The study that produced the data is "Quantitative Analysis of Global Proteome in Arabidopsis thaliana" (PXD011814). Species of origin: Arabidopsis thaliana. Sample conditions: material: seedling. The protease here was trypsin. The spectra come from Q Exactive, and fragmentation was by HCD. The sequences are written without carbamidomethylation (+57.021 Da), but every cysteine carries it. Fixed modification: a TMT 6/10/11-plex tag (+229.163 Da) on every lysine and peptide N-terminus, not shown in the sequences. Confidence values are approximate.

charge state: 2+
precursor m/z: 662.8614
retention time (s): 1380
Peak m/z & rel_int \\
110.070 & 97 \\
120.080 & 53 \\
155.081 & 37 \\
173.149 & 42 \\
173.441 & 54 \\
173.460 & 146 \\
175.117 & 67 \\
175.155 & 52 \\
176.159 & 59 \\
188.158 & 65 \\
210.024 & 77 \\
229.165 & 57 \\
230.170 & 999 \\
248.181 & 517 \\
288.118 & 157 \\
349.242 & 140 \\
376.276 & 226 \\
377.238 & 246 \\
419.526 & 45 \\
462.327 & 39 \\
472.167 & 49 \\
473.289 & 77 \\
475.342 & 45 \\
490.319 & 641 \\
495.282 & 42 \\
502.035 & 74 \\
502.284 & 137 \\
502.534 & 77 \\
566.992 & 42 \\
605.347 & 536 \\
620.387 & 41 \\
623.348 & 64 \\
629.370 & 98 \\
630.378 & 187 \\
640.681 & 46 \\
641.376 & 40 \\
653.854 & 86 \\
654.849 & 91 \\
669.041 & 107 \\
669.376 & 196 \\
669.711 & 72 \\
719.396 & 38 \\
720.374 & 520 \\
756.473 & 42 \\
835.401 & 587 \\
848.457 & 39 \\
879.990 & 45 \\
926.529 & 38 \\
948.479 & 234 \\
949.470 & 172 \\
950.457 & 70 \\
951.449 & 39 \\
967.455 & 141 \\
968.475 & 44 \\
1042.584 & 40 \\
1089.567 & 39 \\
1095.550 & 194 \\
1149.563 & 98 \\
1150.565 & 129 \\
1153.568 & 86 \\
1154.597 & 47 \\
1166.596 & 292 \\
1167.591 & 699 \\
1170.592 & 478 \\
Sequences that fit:
* FLDDDNK - 0.50
* FIDDDNK - 0.50
These differ only by I and L, which have the same mass.
Identified fragments (top candidate): immonium F at 120.080; whole tag at 230.170; a1 at 349.242; y1 at 376.276; b1 at 377.238; a2 at 462.327; y2-NH3 at 473.289; b2 at 490.319; b3 at 605.347; prec-H2O^2+ at 653.854; b4 at 720.374; b5 at 835.401; y6 at 948.479